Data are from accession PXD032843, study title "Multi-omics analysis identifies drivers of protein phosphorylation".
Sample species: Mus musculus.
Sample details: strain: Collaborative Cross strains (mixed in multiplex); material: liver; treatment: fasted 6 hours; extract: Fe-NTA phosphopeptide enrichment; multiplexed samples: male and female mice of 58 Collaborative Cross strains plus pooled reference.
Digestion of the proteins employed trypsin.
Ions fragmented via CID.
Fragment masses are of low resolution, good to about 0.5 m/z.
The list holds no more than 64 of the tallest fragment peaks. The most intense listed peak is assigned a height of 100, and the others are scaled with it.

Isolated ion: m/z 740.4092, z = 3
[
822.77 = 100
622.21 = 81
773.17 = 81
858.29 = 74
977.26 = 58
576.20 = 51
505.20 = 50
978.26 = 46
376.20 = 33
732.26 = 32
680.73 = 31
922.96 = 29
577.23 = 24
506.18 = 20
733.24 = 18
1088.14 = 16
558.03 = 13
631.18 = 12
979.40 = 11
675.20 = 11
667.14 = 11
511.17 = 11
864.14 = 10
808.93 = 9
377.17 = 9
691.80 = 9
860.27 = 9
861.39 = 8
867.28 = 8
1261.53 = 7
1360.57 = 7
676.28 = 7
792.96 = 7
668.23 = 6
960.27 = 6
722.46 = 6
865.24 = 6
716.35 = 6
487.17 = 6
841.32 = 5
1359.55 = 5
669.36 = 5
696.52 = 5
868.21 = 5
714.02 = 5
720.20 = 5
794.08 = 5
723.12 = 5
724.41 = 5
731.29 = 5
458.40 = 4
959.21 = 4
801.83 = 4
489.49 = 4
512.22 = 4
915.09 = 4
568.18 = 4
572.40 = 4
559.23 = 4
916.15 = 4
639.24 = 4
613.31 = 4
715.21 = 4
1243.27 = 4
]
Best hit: (+229.16)-LS(+79.97)PGEALPSVVQGVAEK(+229.16) (confidence 98%)
Modified residues: a TMT 6/10/11-plex tag on the N-terminus, phosphorylation on S2 and a TMT 6/10/11-plex tag on K17
Molecular formula: C90[13C]8H166N21[15N]2O32P
Calculated monoisotopic mass: 2218.2016 Da
Precursor error: +1.9 ppm
Matched intensity: 75%
Source protein: Tensin-2 (Tns2, Q8CGB6)
Observed mass: 2218.206 Da
Residues whose order the peaks leave open: L1-E5, P8-V11
Assigned peaks: b14(2+) (822.77); y10(2+) (622.21); b13(2+) or b14-98(2+) (773.17); b15(2+) (858.29); b7 (977.26); y3 (576.20); y2 (505.20); y1 (376.20); y5 (732.26); b11(2+) (680.73); b16(2+) (922.96); y3+i (577.23); y2+i (506.18); y5+i (733.24); y3-18 (558.03); b11-98(2+) or b10(2+) (631.18); y4 (675.20); b6 (864.14); b15-98(2+) (808.93); y1+i (377.17); y6 (860.27); b11-98 (1261.53); b6+i (865.24); y2-18 (487.17); b11 (1359.55); y12(2+) (714.02)